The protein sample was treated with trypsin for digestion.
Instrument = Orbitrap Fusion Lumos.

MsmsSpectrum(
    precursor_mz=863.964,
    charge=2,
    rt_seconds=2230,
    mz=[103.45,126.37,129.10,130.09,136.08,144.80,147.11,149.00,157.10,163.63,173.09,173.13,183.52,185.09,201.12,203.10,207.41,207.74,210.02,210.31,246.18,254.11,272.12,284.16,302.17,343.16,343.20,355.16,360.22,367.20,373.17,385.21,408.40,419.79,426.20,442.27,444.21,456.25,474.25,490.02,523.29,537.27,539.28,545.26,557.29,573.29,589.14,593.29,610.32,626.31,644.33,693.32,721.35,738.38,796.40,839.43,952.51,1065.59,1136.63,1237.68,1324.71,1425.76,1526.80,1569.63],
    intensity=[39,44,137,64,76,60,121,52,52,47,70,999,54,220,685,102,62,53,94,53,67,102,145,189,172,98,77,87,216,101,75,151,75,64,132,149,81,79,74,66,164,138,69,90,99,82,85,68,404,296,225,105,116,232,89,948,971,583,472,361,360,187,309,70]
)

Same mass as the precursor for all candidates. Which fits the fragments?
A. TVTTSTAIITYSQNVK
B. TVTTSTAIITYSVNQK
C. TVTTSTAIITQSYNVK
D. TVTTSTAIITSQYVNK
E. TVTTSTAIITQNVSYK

Candidate C: TVTTSTAIITQSYNVK. Compare the matched b and y ions: 14 for A, 12 for B, 16 for C, 14 for D and 13 for E.

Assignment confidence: 99%
Peak identities: 129.10 = y_1-H2O; 130.09 = y_1-NH3; 136.08 = imm(Y); 147.11 = y_1; 173.09 = int(TA); 173.13 = a_2; 185.09 = int(TT-H2O); 201.12 = b_2; 203.10 = int(TT); 246.18 = y_2; 284.16 = b_3-H2O; 302.17 = b_3; 343.20 = y_3-NH3; 360.22 = y_3; 385.21 = b_4-H2O; 523.29 = y_4; 573.29 = b_6-H2O; 593.29 = y_5-NH3; 610.32 = y_5; 644.33 = b_7-H2O; 721.35 = y_6-NH3; 738.38 = y_6; 839.43 = y_7; 952.51 = y_8; 1065.59 = y_9; 1136.63 = y_10; 1237.68 = y_11; 1324.71 = y_12; 1425.76 = y_13; 1526.80 = y_14